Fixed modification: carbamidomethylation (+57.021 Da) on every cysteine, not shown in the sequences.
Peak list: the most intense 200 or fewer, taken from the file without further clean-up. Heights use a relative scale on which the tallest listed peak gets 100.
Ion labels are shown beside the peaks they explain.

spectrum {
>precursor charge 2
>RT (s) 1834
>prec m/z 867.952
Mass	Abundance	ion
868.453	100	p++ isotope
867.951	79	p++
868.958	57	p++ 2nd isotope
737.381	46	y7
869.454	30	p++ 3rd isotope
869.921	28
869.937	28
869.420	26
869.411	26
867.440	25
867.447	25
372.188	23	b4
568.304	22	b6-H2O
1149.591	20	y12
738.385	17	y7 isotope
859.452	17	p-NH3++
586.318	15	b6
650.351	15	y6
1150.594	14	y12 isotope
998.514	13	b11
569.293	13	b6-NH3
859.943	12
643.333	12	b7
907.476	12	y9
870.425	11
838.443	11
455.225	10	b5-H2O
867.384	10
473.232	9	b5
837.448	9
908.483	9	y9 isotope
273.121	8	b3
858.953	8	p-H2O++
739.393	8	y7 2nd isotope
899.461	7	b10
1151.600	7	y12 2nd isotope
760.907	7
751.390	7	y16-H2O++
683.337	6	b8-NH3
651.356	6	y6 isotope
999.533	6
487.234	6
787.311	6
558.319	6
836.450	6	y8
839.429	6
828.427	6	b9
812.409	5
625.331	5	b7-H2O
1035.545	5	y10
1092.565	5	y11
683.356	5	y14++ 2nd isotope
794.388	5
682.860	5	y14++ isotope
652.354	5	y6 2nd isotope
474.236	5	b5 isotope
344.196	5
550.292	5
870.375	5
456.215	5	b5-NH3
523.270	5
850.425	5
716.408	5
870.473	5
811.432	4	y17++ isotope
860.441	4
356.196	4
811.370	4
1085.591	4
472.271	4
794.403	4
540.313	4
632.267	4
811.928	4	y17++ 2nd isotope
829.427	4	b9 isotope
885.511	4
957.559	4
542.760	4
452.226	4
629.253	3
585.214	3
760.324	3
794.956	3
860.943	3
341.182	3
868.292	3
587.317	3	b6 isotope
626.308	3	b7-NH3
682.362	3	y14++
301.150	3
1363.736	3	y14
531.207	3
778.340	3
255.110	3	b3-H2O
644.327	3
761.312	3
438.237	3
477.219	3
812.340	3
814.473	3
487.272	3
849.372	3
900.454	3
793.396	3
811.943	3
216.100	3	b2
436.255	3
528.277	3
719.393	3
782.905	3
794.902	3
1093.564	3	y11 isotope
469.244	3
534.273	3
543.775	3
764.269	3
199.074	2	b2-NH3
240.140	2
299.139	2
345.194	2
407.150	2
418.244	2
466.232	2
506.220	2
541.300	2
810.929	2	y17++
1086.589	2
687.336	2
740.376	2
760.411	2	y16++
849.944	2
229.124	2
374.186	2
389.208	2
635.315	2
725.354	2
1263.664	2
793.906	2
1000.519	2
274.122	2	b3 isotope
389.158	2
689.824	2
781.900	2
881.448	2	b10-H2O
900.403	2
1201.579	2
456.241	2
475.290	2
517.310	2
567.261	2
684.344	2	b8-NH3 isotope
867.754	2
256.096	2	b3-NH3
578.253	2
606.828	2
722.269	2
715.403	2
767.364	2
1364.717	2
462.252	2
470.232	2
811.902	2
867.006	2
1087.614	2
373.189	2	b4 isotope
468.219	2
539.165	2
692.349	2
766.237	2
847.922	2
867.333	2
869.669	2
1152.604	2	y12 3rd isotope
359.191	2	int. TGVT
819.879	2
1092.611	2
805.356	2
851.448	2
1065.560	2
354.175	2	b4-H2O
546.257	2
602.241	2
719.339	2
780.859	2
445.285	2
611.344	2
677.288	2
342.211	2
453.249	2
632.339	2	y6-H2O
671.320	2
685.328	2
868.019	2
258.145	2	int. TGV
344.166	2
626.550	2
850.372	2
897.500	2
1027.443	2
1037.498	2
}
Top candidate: NTGVTLGGQAVSPTSFAK [near certain, 99%]
Mods: none
Molecular formula: C75H123N21O26
Backbone bonds with an ion: 12 of 17
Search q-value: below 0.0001
Probably co-isolated: TAQANYEAAVAQVAQAK, 2+, precursor 867.44. Ions: b3 301.150, y7 715.403, b7 778.340, y8 814.473, b8 849.372, y9 885.511, y11 1085.591

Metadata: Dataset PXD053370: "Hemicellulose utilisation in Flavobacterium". The sample originates from Flavobacterium sp. F52. Recorded for this sample: strain: DSM2064 (UW101); material: whole cells; medium: minimal A medium with xyloglucan. Protease: trypsin. The experiment used Orbitrap Fusion as its mass spectrometer.